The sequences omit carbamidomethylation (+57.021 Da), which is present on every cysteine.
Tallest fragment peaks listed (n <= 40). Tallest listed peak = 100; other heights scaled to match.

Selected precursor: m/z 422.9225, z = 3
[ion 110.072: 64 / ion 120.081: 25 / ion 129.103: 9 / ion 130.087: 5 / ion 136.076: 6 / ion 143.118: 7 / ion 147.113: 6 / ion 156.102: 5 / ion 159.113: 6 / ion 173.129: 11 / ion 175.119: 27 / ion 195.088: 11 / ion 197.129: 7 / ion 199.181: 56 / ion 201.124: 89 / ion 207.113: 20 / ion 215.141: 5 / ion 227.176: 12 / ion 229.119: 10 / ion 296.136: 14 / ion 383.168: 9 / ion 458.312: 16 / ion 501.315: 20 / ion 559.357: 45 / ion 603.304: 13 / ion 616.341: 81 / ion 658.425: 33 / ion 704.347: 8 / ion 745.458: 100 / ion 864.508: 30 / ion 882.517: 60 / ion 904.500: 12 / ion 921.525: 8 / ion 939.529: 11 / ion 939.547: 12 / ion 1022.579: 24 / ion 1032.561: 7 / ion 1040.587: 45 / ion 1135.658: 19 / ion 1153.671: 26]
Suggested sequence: ILTGHSVTGLIR (high)
Modifications: none
Formula: C56H99N17O16
Intensity explained: 73%
Source protein: Glycerol-3-phosphate dehydrogenase (glpA, A0A7H8UEX6)
Observed mass: 1265.746 Da
Order taken from the database: T3-G4, G9-I11
Interpreted peaks: 745.458 y7, 201.124 int VT, 110.072 H immonium, 882.517 y8, 199.181 a2, 559.357 y5, 1040.587 y10, 658.425 y6, 864.508 y8-H2O, 175.119 y1, 1153.671 y11, 1022.579 y10-H2O, 1135.658 y11-H2O, 458.312 y4, 296.136 int TGH, 227.176 b2, 173.129 int VT-CO, 195.088 int GH, 383.168 int TGHS, 921.525 y9-H2O, 197.129 int LT-H2O, 215.141 int LT

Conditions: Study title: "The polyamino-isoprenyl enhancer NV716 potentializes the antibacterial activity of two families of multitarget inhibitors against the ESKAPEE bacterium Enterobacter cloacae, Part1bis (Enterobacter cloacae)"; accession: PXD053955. The sample under study is from Enterobacter cloacae. Sample conditions: strain: ATCC 23355; material: cell lysate; extract: streptavidin enrichment of click-labelled proteins. Digestion protease: trypsin. Source instrument: Q Exactive Plus. Where isotope peaks gave a fragment's charge, it was converted to its singly charged m/z.